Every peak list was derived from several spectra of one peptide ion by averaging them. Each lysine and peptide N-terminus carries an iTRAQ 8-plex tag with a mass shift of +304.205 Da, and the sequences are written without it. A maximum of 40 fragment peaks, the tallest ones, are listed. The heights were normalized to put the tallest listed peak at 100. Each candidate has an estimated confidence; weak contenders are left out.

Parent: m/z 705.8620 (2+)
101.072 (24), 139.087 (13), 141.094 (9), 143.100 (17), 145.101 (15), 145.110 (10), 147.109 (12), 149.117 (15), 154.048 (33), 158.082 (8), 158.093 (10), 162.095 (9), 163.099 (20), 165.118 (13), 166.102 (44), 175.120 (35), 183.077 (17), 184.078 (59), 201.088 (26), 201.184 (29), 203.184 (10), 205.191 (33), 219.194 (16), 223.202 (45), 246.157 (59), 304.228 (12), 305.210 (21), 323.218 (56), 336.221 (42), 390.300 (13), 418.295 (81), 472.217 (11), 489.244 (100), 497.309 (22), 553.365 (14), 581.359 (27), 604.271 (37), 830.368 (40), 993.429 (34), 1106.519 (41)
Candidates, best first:
#1 LYPEN(deam)NEAR (99%)
Mods: deamidation on N5
Formula: C54[13C]7H95N16[15N]O21
Calculated monoisotopic mass: 1409.7094 Da
Share of listed intensity explained: 46%
Bonds covered: 6 of 8
Organism: Escherichia coli
Order taken from the database: P3-E4, N6-E7
Ions assigned:
- y1, 175.120
- y2, 246.157
- y4, 489.244
- y5, 604.271
- y7, 830.368
- y8, 993.429
- b1, 418.295
- b2, 581.359
- y1-NH3, 158.093
- y4-NH3, 472.217
- a1, 390.300
- a2, 553.365
- internal EA-H2O, 183.077
- internal EA, 201.088
- cleaved tag, 305.210

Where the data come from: The sample was taken from Escherichia coli. Fragment ions were generated by HCD.